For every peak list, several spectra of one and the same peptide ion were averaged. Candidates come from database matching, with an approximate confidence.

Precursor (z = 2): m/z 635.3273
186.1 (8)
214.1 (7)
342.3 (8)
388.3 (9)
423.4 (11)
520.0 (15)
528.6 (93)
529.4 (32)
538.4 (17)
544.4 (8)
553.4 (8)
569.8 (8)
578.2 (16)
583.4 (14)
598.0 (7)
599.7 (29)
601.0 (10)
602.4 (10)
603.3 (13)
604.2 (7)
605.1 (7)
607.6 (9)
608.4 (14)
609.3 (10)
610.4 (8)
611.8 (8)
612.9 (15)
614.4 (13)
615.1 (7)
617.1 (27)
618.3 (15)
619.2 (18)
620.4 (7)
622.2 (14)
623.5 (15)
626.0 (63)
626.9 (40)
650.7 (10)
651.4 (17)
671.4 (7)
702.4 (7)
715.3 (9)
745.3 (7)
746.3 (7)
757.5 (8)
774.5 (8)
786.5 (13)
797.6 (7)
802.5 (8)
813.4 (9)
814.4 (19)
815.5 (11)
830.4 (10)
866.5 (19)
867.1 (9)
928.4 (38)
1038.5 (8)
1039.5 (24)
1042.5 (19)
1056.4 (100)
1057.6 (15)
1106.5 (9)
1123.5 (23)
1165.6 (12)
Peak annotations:
* 538.4 = y4+
* 651.4 = y5+
* 814.4 = y6+
* 928.4 = y7+
* 1056.4 = y8+
* 528.6 = y8++
* 578.2 = y9++
* 214.1 = b2+
* 619.2 = b5+
* 1123.5 = b9+
* 1038.5 = y8-H2O+
* 1039.5 = y8-NH3+
* 715.3 = b6-NH3+
* 830.4 = b7-NH3+
* 1106.5 = b9-NH3+
* 186.1 = a2+
* 626.0 = parent-H2O++
* 815.5 = y6+ M+1
* 1057.6 = y8+ M+1
Candidate peptides: {"NVQNYLDYIK": "99%"}
Chemical formula: C58H88N14O18
Calculated monoisotopic mass: 1268.6401 Da
Cleavages seen: 7 of 9
Protein: Exocyst complex component sec10 (sec10, O13705)
Location: 670-679
Order not fixed by the main ion series: D7-I9

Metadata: Taxonomy: Schizosaccharomyces pombe. Precursor fragmentation: CID. The fragment scans are low resolution (about ±0.5 m/z).